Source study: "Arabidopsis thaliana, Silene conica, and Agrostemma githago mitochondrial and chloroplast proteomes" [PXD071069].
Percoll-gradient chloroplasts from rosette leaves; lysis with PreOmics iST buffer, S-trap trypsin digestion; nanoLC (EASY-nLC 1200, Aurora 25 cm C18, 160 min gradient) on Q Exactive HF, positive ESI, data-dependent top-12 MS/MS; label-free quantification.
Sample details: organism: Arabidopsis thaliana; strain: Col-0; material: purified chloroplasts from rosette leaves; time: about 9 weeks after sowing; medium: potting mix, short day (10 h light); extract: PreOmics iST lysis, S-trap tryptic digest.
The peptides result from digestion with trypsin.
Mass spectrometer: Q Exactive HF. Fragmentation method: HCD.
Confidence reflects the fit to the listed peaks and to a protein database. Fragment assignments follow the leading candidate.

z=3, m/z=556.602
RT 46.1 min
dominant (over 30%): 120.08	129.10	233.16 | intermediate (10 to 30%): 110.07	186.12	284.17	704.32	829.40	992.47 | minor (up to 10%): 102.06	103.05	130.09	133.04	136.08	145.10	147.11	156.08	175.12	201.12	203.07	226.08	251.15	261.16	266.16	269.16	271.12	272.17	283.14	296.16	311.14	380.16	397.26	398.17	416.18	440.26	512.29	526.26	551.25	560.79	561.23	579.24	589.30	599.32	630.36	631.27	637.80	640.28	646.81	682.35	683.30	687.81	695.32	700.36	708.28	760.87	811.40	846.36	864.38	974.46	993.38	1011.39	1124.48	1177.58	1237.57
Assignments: 147.11 is y1 | 284.17 is y2 | 397.26 is y3 | 512.29 is y4 | 599.32 is y5 | 700.36 is y6 | 829.40 is y7 | 992.47 is y8 | 560.79 is y9++ | 1177.58 is y10 | 589.30 is y10++ | 646.81 is y11++ | 704.32 is y12++ | 760.87 is y13++ | 261.16 is b2 | 129.10 is y1-H2O | 130.09 is y1-NH3 | 266.16 is y2-H2O | 682.35 is y6-H2O | 811.40 is y7-H2O | 974.46 is y8-H2O | 637.80 is y11-H2O++ | 695.32 is y12-H2O++ | 233.16 is a2 | 186.12 is GK internal | 203.07 is SD internal | 251.15 is LH internal | 416.18 is DDGK internal | 102.06 is immonium E | 110.07 is immonium H | 120.08 is immonium F | 136.08 is immonium Y
Rank 1: FLDDGKYETSDLHK
Probability: 99%
Modified residues: none; Calculated mass: 1666.7839 Da; Matched intensity: 84%; Bonds covered: 13 of 13; Order not fixed by the main ion series: none